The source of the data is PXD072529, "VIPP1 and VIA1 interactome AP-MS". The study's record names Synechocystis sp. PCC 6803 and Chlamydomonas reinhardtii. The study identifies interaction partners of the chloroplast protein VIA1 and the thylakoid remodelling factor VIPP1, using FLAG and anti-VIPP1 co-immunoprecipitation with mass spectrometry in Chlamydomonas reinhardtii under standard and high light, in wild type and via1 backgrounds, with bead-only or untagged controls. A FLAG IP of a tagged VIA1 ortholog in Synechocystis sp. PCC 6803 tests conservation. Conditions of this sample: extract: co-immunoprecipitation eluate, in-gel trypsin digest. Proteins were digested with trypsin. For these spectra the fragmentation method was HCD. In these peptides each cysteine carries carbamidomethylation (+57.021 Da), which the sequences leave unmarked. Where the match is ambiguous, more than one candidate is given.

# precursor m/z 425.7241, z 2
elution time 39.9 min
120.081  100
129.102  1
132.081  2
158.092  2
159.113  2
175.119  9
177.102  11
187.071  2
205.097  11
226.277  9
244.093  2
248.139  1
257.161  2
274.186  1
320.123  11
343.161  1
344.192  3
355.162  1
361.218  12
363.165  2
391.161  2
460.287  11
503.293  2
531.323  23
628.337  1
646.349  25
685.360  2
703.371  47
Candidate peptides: {"FGDAVSVR": 0.99}
Modified residues: none
Elemental formula: C37H59N11O12
Theoretical neutral mass: 849.4345 Da
Explained intensity: 94%
Bonds covered: 7 of 7
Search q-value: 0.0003
Protein match: Uncharacterized protein (CHLRE_02g093350v5, A0A2K3E1E9)
Residues: 340-347
Interpreted peaks:
175.119: y1 +R
274.186: y2 +V
361.218: y3 +S
460.287: y4 +V
531.323: y5 +A
646.349: y6 +D
703.371: y7 +G
205.097: b2 +FG
320.123: b3 +D
391.161: b4 +A
158.092: y1-NH3
257.161: y2-NH3
344.192: y3-NH3
628.337: y6-H2O
685.360: y7-H2O
177.102: a2
363.165: a4
187.071: int. DA
244.093: int. GDA
343.161: int. GDAV
120.081: immonium F